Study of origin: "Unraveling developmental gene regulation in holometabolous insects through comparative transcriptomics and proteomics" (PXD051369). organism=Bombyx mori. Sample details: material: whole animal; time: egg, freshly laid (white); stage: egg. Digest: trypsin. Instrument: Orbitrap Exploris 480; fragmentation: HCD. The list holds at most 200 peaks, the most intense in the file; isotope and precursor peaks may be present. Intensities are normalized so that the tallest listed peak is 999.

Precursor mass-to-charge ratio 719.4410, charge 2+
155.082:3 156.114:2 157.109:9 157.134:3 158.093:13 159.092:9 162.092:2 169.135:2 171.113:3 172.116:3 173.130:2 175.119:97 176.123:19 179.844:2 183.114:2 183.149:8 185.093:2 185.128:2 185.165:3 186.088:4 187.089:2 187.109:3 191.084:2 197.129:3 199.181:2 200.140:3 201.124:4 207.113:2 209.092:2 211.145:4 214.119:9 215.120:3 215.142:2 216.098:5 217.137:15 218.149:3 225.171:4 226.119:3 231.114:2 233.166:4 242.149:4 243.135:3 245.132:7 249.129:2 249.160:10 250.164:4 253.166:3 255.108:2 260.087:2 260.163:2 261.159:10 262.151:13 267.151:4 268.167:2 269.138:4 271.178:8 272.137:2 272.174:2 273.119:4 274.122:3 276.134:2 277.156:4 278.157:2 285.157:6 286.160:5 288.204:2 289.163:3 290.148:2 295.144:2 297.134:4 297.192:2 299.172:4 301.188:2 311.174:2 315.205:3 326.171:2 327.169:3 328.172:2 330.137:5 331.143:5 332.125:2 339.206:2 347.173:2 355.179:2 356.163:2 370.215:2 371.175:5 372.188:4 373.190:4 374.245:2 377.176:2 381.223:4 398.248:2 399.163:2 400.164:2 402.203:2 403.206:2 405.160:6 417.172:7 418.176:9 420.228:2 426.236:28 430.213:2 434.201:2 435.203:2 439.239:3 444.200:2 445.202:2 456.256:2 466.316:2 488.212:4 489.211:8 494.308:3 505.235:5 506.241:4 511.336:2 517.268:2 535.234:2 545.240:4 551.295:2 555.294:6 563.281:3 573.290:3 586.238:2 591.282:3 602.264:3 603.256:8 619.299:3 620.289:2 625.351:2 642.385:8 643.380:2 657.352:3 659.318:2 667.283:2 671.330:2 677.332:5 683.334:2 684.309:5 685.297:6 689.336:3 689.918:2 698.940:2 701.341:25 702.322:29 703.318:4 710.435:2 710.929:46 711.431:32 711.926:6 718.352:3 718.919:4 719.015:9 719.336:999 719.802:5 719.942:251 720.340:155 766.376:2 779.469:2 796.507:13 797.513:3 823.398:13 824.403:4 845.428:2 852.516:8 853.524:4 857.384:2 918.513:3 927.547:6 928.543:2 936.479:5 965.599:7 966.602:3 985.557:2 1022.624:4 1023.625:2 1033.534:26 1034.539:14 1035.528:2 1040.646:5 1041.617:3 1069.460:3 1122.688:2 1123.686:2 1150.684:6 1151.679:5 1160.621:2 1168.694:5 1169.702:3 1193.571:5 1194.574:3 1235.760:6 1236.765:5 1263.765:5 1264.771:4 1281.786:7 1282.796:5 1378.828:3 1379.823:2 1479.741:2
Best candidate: RLQLMPILGQLR
Est. probability: 99%
Not ruled out: -
Modifications: none; Chemical formula: C64H116N20O15S; Theoretical neutral mass: 1436.8650 Da; Share of listed intensity explained: 15%; Bond coverage: 11 of 11; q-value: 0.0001; Protein: Methenyltetrahydrofolate synthase domain-containing protein (A0A8R2AK25); Residues: 254-265; Precursor neutral mass: 1436.867 Da; Residues whose order the peaks leave open: none
Ion assignments: 175.119 y1; 288.204 y2; 796.507 y7; 927.547 y8; 1040.646 y9; 1168.694 y10; 1281.786 y11; 398.248 b3; 511.336 b4; 642.385 b5; 370.215 b6(2+); 852.516 b7; 965.599 b8; 1022.624 b9; 1150.684 b10; 1263.765 b11; 157.109 y1-H2O; 158.093 y1-NH3; 271.178 y2-NH3; 456.256 y4-NH3; 779.469 y7-NH3; 253.166 b2-NH3; 381.223 b3-NH3; 494.308 b4-NH3; 625.351 b5-NH3; 1122.688 a10; 710.435 prec-H2O(2+); 710.929 prec-NH3(2+); 299.172 internal LGQ; 373.190 internal QLM; 176.123 y1+i; 711.431 prec-NH3(2+)+i; 711.926 prec-NH3(2+)+2i; 797.513 y7+i; 853.524 b7+i; 928.543 y8+i; 966.602 b8+i; 1023.625 b9+i; 1123.686 a10+i; 1151.679 b10+i; 1169.702 y10+i; 1264.771 b11+i; 1282.796 y11+i